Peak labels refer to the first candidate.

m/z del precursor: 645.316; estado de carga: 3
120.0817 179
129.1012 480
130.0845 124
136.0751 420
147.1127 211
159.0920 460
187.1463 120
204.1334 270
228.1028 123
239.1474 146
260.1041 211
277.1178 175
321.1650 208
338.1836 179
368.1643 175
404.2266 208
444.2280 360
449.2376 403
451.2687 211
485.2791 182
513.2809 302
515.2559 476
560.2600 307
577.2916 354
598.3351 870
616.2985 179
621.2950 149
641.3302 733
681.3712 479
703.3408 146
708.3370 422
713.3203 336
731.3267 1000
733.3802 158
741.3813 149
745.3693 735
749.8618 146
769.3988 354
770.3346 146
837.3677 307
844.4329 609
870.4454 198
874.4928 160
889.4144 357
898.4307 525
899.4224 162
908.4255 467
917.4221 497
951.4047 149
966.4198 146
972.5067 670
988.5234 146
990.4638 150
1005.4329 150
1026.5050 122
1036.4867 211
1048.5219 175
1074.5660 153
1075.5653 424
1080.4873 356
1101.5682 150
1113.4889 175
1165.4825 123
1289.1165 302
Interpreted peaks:
- 120.08: imm F
- 136.08: imm Y
- 338.18: y2
- 451.27: y3
- 513.28: b5
- 598.34: y4
- 641.33: b6
- 681.37: y5-CH4SO
- 745.37: y5
- 769.40: b7
- 844.43: y6-CH4SO
- 870.45: a8
- 898.43: b8
- 908.43: y6
- 1026.51: b9
- 1036.49: y7
What it could be:
  LGRGEQQEQYM[+15.9949]FLYR (prob. 0.99)
Mods: oxidation on M11
Elemental formula: C85H128N24O26S
Intensity explained: 34%
Protein match: Deoxyribonuclease (LOC122141485, A0A9Q9XN64)
Residues the ladder does not order: L1-E5, Y14-R15

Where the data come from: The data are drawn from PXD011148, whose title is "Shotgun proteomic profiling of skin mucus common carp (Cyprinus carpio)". The biological material was derived from Cyprinus carpio. Conditions of this sample: material: skin mucus; treatment: Ichthyophthirius multifiliis exposure by cohabitation; time: 1 day post-exposure; group: exposed 1 day. Digest: trypsin. Mass spectrometer used: TripleTOF 5600.